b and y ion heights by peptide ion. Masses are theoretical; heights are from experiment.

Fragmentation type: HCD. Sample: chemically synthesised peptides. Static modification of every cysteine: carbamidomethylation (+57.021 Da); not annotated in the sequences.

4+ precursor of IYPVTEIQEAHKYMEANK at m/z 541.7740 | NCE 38
* 147.113	999 y1
* 261.156	738 y2
* 277.155	526 b2
* 332.193	537 y3
* 461.235	336 y4
* 510.750	92 y8^2
* 546.269	361 y9^2
* 592.276	517 y5
* 610.790	123 y10^2
* 674.819	229 y11^2
* 703.366	88 b6
* 731.361	374 y12^2
* 755.339	714 y6
* 795.883	236 y13^2
* 846.406	564 y14^2
* 883.434	494 y7
* 1020.493	351 y8
* 1091.530	133 y9
* 1220.573	170 y10

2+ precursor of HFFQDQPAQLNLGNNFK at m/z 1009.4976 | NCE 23
* 285.135	659 b2
* 408.224	81 y3
* 560.262	145 b4
* 579.289	153 y5
* 675.289	565 b5
* 692.373	159 y6
* 803.347	875 b6
* 806.416	155 y7
* 919.500	121 y8
* 936.445	272 b16^2
* 940.968	111 y16^2
* 971.437	161 b8
* 1099.496	129 b9
* 1215.648	999 y11
* 1343.707	472 y12
* 1439.707	160 b12
* 1458.734	125 y13
* 1733.861	620 y15

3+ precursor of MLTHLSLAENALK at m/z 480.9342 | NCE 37
* 147.113	813 y1
* 245.132	115 b2
* 260.197	372 y2
* 331.234	276 y3
* 342.181	28 b6^2
* 445.277	495 y4
* 483.238	239 b4
* 548.311	305 y10^2
* 574.320	464 y5
* 596.323	172 b5
* 645.357	803 y6
* 683.354	231 b6
* 758.441	282 y7
* 845.473	999 y8
* 867.476	60 b8
* 958.557	672 y9
* 996.518	49 b9

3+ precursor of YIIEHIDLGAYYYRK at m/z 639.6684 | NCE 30
* 147.113	97 y1
* 277.155	310 b2
* 303.214	16 y2
* 315.174	60 y4^2
* 396.706	162 y5^2
* 432.224	62 y6^2
* 442.729	18 b7^2
* 460.735	89 y7^2
* 466.277	163 y3
* 517.277	82 y8^2
* 519.281	17 b4
* 527.782	22 b9^2
* 563.301	16 b10^2
* 574.790	30 y9^2
* 629.341	379 y4
* 656.340	62 b5
* 699.862	589 y11^2
* 726.364	17 b12^2
* 764.383	301 y12^2
* 792.404	323 y5
* 820.925	999 y13^2
* 863.441	116 y6
* 877.467	174 y14^2
* 884.451	152 b7
* 920.462	295 y7
* 1033.547	166 y8
* 1054.557	98 b9
* 1125.594	115 b10
* 1148.573	280 y9
* 1261.658	120 y10

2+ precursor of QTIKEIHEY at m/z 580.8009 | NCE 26
* 182.081	109 y1
* 230.114	242 b2
* 311.124	252 y2
* 343.198	70 b3
* 409.706	68 y6^2
* 425.743	317 b7^2
* 448.183	385 y3
* 466.248	89 y7^2
* 490.264	999 b8^2
* 516.772	205 y8^2
* 561.267	263 y4
* 600.335	119 b5
* 690.309	265 y5
* 713.419	134 b6
* 818.404	452 y6
* 850.478	318 b7
* 931.488	487 y7
* 1032.536	81 y8